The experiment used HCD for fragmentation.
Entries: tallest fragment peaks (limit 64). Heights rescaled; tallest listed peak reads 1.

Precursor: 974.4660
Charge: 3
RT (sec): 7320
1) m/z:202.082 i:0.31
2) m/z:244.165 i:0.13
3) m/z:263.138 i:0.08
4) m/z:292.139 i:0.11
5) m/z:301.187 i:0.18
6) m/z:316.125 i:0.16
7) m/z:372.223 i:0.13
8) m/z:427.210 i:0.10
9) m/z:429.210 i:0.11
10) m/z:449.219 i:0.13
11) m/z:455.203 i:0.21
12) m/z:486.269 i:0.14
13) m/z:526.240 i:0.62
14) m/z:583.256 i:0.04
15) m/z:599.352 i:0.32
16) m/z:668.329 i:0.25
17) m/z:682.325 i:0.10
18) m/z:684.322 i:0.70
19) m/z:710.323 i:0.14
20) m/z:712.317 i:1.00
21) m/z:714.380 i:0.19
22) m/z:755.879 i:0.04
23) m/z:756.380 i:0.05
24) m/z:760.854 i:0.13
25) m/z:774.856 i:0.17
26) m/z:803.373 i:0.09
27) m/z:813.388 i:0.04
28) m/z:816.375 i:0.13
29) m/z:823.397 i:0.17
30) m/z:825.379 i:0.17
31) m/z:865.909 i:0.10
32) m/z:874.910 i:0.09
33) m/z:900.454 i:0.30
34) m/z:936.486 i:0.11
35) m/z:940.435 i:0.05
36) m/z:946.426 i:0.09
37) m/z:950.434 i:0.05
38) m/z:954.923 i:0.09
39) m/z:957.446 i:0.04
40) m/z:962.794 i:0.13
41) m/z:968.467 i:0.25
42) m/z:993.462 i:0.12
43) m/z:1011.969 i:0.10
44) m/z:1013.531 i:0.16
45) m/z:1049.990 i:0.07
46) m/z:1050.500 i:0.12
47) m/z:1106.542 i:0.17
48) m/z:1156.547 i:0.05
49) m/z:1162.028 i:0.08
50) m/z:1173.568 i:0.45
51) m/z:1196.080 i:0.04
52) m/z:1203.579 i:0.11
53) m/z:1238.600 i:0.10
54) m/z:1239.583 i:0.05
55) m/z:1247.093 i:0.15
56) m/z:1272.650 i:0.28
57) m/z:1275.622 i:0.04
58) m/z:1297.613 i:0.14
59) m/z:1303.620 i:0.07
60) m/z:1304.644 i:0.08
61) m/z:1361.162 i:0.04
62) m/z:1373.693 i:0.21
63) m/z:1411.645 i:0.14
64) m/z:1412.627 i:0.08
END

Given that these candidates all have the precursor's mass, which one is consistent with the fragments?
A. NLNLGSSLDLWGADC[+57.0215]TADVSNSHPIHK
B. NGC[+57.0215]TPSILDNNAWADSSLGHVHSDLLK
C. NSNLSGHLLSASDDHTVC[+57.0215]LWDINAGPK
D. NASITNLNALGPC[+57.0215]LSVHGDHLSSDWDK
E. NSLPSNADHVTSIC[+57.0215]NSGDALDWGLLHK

Option: C; peptide: NSNLSGHLLSASDDHTVC[+57.0215]LWDINAGPK. b and y ions matched: 1 for A, 0 for B, 31 for C, 2 for D and 2 for E.

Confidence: near certain
Annotation: 202.082 b2; 244.165 y2; 301.187 y3; 316.125 b3; 372.223 y4; 429.210 b4; 486.269 y5; 599.352 y6; 682.325 a7; 710.323 b7; 714.380 y7; 755.879 y13++; 756.380 y13++ iso1; 774.856 b15++; 813.388 y14++; 816.375 b16-H2O++; 823.397 b8; 825.379 b16++; 865.909 b17-H2O++; 874.910 b17++; 900.454 y8; 936.486 b9; 946.426 b18-NH3++; 954.923 b18++; 968.467 prec-H2O+++; 993.462 y18++; 1013.531 y9; 1049.990 y19++; 1050.500 y19++ iso1; 1106.542 y20++; 1156.547 y10-NH3; 1162.028 b21++; 1173.568 y10; 1203.579 y22++; 1238.600 y23-NH3++; 1247.093 y23++; 1272.650 y11; 1303.620 y24++; 1373.693 y12; 1411.645 b14